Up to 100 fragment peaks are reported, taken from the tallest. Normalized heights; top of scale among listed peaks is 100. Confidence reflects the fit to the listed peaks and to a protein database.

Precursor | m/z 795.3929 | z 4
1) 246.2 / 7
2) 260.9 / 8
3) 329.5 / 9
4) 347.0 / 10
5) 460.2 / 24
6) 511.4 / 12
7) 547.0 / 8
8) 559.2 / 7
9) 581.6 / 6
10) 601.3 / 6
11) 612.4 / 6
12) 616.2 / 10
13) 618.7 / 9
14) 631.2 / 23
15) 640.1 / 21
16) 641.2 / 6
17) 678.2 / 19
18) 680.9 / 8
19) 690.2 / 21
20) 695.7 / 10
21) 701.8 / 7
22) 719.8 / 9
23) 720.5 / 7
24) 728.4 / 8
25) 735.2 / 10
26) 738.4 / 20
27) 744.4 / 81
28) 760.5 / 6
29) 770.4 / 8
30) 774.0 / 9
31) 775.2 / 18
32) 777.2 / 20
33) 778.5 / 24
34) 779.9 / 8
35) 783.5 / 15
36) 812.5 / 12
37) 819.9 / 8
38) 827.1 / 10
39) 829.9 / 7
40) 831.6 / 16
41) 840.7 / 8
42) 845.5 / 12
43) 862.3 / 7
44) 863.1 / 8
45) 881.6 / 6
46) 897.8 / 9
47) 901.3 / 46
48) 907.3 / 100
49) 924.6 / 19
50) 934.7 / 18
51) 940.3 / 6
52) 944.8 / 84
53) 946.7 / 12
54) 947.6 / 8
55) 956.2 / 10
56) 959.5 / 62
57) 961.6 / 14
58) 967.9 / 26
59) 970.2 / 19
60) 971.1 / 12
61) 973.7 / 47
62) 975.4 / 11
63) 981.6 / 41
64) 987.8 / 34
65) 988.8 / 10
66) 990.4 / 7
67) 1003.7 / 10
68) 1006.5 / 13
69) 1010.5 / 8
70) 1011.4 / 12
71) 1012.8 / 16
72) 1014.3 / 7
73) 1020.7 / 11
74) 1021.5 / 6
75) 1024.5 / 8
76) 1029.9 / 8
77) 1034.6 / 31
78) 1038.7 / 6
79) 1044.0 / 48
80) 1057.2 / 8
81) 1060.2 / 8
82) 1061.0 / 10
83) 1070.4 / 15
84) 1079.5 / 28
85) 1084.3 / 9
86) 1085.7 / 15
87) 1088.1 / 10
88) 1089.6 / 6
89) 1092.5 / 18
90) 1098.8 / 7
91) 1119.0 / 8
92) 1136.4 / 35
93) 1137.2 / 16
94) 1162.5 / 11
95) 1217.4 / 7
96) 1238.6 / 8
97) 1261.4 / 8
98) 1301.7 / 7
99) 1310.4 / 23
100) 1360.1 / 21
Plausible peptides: {"LFVGGLSYGTDEQSLRDTFANYGQVIEAK": 0.90}
Modifications: none | Chemical formula: C142H216N36O47 | Error: -6.1 ppm | Bond coverage: 8 of 28 | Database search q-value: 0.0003
Fragment annotation: b2 (260.9), y4 (460.2), y9²⁺ (511.4), y10²⁺ (547.0), y5 (559.2), y7 (744.4), b16²⁺ (862.3), y8 (907.3), b18-H2O²⁺ or y17-H2O²⁺ (961.6), y27³⁺ (973.7), b19²⁺ (1044.0), b20²⁺ (1079.5), y10 or y19²⁺ (1092.5), b21²⁺ (1136.4), b24-H2O²⁺ (1301.7), b24²⁺ (1310.4), b25²⁺ (1360.1)

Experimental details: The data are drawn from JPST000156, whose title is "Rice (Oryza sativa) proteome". The sample derives from Oryza sativa. Sample details: material: undifferentiated cultured cells; extract: tryptic digest; fraction: IEF fraction 1. Enzymatic digestion was performed using trypsin. Analysis was carried out on LTQ Orbitrap. The fragment scans are low resolution (about ±0.5 m/z).